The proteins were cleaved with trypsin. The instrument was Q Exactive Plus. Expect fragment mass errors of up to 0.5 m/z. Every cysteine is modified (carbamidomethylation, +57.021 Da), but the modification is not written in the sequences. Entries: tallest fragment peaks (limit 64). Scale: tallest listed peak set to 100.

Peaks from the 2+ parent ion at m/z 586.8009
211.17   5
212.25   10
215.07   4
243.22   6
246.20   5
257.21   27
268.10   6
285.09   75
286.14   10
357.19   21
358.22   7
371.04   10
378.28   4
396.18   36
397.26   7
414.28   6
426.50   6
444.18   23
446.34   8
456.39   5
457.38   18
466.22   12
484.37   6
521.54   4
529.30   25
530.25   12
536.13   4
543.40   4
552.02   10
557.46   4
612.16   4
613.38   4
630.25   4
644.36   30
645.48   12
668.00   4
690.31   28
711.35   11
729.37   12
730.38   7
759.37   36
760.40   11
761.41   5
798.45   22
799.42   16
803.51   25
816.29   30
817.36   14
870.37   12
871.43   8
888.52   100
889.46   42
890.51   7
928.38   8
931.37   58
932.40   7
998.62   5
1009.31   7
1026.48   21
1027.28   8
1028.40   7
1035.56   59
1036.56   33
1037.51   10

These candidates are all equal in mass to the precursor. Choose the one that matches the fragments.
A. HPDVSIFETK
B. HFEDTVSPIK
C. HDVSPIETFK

B (HFEDTVSPIK). Looking at matched b and y ions, we get 3 for A, 15 for B and 3 for C.

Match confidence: 0.99
Peak assignments: y2-NH3 (243.22) | a2 (257.21) | b2-NH3 (268.10) | b2 (285.09) | y3 (357.19) | y3 isotope (358.22) | b3-H2O (396.18) | b3-H2O isotope (397.26) | b3 (414.28) | y4 (444.18) | b8^2+ (457.38) | b4 (529.30) | y5 (543.40) | b5-H2O (612.16) | b5 (630.25) | y6 (644.36) | y6 isotope (645.48) | b6-H2O (711.35) | b6 (729.37) | b6 isotope (730.38) | y7 (759.37) | y7 isotope (760.40) | b7 (816.29) | b7 isotope (817.36) | y8-H2O (870.37) | y8 (888.52) | y8 isotope (889.46) | b9 (1026.48) | y9 (1035.56) | y9 isotope (1036.56)